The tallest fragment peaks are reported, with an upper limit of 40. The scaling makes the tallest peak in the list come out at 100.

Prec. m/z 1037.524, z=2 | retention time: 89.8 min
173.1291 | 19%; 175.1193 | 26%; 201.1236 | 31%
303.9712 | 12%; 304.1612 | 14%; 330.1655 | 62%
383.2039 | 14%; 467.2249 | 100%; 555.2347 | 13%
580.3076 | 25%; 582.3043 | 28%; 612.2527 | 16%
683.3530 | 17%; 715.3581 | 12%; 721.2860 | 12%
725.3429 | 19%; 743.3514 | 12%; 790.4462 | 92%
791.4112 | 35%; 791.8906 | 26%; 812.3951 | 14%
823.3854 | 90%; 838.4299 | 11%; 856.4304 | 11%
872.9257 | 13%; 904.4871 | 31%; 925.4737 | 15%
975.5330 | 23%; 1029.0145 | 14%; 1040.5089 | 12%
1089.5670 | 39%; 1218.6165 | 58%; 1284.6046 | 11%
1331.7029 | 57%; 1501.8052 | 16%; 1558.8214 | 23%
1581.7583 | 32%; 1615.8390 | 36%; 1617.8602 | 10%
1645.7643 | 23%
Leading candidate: VGGGGMGGGLLENANPLIYER (confidence 99%)
Mods: none; Formula: C89H144N26O29S; Monoisotopic mass: 2073.0313 Da; Backbone bonds with an ion: 13 of 20; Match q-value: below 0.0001; Protein: Cytosolic iron-sulfur assembly component 2B (CIAO2B, E1BC22); Residues: 2-22; Species: Bos taurus; Order not shown by the fragments: V1-M6, G9-L10, P16-L17
Interpreted peaks:
173.1291 | 19% ?; 175.1193 | 26% y1; 201.1236 | 31% ?
303.9712 | 12% ?; 304.1612 | 14% y2; 330.1655 | 62% ?
383.2039 | 14% ?; 467.2249 | 100% y3; 555.2347 | 13% b8-H2O
580.3076 | 25% y4; 582.3043 | 28% ?; 612.2527 | 16% b9-H2O
683.3530 | 17% ?; 715.3581 | 12% a10; 721.2860 | 12% ?
725.3429 | 19% b10-H2O; 743.3514 | 12% b10; 790.4462 | 92% y6
791.4112 | 35% ?; 791.8906 | 26% ?; 812.3951 | 14% ?
823.3854 | 90% ?; 838.4299 | 11% b11-H2O; 856.4304 | 11% b11
872.9257 | 13% ?; 904.4871 | 31% y7; 925.4737 | 15% ?
975.5330 | 23% y8; 1029.0145 | 14% precursor-NH3^2; 1040.5089 | 12% ?
1089.5670 | 39% y9; 1218.6165 | 58% y10; 1284.6046 | 11% b15
1331.7029 | 57% y11; 1501.8052 | 16% y13; 1558.8214 | 23% y14
1581.7583 | 32% ?; 1615.8390 | 36% y15; 1617.8602 | 10% ?
1645.7643 | 23% ?

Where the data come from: Sampled organism(s): Bos taurus. The sample: material: testes parenchyma. Enzyme: trypsin. Recorded with HCD fragmentation (instrument: Q Exactive).